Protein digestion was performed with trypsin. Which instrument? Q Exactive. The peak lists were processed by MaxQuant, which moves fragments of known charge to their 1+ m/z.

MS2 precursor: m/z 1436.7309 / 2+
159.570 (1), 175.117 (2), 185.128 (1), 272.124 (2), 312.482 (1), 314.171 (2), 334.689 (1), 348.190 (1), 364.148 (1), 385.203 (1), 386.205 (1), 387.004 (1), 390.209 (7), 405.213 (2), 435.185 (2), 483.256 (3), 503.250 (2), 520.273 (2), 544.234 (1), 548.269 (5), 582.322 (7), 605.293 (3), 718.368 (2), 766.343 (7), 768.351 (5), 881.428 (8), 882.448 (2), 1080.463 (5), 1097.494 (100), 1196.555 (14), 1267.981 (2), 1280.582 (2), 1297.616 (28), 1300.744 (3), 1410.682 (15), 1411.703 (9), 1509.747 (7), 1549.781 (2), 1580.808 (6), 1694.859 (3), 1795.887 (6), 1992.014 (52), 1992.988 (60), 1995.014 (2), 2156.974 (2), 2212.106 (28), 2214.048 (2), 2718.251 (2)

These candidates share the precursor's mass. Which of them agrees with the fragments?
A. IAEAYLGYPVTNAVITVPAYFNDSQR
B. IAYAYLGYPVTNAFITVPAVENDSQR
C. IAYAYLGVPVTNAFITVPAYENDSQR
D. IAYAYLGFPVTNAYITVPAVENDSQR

Choice A (IAEAYLGYPVTNAVITVPAYFNDSQR).

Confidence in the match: 99%
What each peak is:
mz,ion
175.12,y_1
185.13,b_2
272.12,internal AEA
314.17,b_3
348.19,internal AYL
364.15,internal EAY
385.20,b_4
390.21,y_3
405.21,internal AYLG
435.19,internal AEAY
483.26,internal PVTNA
520.27,a_5
548.27,b_5
582.32,internal PVTNAV
718.37,b_7
766.34,y_6
881.43,b_8
1080.46,y_9-NH3
1097.49,y_9
1196.56,y_10
1280.58,y_11-NH3
1297.62,y_11
1410.68,y_12
1509.75,y_13
1580.81,y_14
1694.86,y_15
1795.89,y_16
1992.01,y_18
2212.11,y_20